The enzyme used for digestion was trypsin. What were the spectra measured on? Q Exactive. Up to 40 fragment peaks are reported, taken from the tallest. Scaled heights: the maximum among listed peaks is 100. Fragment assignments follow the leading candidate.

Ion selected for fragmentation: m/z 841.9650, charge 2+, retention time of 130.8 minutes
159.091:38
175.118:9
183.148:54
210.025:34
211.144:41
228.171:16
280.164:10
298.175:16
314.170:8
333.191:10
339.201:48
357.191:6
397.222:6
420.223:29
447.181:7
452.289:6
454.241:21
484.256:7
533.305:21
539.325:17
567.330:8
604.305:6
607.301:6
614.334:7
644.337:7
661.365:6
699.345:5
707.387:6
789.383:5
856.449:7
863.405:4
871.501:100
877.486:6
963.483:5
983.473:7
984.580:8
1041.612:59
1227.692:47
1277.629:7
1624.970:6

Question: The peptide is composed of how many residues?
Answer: 15 amino acid residues.

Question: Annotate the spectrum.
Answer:
- y7, 871.50
- y9, 1041.61
- int PL-CO, 183.15
- int PLQ, 339.20
- y10, 1227.69
- int PL, 211.14
- Imm-W, 159.09
- y3, 420.22
- y4, 533.31
- int PLWG, 454.24
- int SPL, 298.18
- y2, 333.19
- int SPL-H2O, 280.16
- y8, 984.58
- int PLWGL, 567.33
- int SPLW, 484.26
- y5-NH3, 644.34
- int LPLQ, 452.29
- int LWG, 357.19
- int PLW, 397.22
- y5, 661.37
- b7, 699.35

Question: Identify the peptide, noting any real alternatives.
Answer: SASPLWGLPLQLSWK
Probability: 99%

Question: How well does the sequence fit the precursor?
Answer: m/z calculated: 841.9669. Resulting error: -2.2 ppm.

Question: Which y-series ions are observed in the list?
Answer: y2, y3, y4, y5, y7, y8, y9 and y10.